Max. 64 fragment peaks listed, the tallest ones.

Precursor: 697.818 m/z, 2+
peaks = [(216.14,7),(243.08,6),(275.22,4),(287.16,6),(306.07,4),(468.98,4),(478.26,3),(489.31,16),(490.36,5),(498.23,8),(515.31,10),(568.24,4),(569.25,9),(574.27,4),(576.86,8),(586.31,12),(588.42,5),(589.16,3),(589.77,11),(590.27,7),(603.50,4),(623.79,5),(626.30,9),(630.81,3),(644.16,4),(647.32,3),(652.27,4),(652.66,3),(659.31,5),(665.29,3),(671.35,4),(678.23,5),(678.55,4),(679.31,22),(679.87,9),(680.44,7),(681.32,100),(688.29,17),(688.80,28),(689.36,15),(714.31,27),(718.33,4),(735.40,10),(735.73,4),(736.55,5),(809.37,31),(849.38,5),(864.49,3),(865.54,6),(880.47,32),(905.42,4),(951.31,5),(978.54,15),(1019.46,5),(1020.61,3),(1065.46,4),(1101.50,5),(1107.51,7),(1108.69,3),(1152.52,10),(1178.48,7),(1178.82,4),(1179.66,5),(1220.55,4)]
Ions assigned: 306.07 [y2 +MR], 681.32 [y5 +PDY], 809.37 [y6 +Q], 880.47 [y7 +A], 1065.46 [y9 +NA], 1152.52 [y10 +S], 576.86 [y10^2], 243.08 [b2 +LE], 515.31 [b5 +SNA], 586.31 [b6 +A], 714.31 [b7 +Q], 1220.55 [b11], 498.23 [b5-NH3], 568.24 [b6-H2O], 569.25 [b6-NH3], 688.80 [p-H2O^2]
Peptide call: LESNAAQPDYMR
Assignment confidence: 99%
Calculated monoisotopic mass: 1393.6296 Da
Intensity explained: 49%
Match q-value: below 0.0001
Taxon: Prymnesium parvum
Residues the ladder does not order: L1-E2, N4-A5, P8-Y10

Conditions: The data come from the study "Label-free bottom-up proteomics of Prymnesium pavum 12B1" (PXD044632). This one is from Prymnesium parvum. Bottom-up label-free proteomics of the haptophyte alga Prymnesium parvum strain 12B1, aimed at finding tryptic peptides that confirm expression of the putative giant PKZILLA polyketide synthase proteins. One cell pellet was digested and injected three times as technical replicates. Sample conditions: strain: 12B1; material: lyophilized cell pellet; extract: tryptic peptides (urea/SDS lysate). Peptides were produced with trypsin as the protease. Instrument = Orbitrap Fusion; fragmentation = CID. The fragment scans are low resolution (about ±0.5 m/z).